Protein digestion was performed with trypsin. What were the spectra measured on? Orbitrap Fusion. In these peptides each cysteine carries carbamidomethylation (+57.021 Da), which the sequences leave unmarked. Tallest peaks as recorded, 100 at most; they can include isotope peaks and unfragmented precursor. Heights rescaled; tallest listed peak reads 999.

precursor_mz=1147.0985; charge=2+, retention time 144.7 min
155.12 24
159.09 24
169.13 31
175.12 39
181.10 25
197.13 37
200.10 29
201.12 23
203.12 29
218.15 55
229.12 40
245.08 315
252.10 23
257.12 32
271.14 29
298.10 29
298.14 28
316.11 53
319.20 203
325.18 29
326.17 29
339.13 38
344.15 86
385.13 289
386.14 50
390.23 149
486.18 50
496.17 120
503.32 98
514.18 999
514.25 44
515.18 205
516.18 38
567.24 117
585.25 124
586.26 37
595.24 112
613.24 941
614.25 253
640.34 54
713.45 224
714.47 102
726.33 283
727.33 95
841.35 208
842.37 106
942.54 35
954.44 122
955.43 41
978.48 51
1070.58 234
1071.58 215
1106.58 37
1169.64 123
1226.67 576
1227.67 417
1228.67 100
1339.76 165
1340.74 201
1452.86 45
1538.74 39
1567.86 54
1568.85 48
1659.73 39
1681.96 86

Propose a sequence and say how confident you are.
(-17.03)-QSADEVLDLLGVENNPILATAK (high, 99%)

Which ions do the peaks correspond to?
201.12 = y2-NH3 | 218.15 = y2 | 229.12 = int(EV) | 245.08 = int(DE) | 252.10 = b3-H2O | 298.10 = int(ADE-H2O) | 316.11 = int(ADE) | 319.20 = y3 | 325.18 = int(NPI) | 344.15 = int(DEV) | 385.13 = b4 | 386.14 = b4 isotope | 390.23 = y4 | 486.18 = a5 | 496.17 = b5-H2O | 503.32 = y5 | 514.18 = b5 | 515.18 = b5 isotope | 516.18 = b5 2nd isotope | 585.25 = a6 | 586.26 = a6 isotope | 595.24 = b6-H2O | 613.24 = b6 | 614.25 = b6 isotope | 713.45 = y7 | 726.33 = b7 | 727.33 = b7 isotope | 841.35 = b8 | 954.44 = b9 | 955.43 = b9 isotope | 1070.58 = y10 | 1071.58 = y10 isotope | 1169.64 = y11 | 1226.67 = y12 | 1227.67 = y12 isotope | 1228.67 = y12 2nd isotope | 1339.76 = y13 | 1567.86 = y15 | 1568.85 = y15 isotope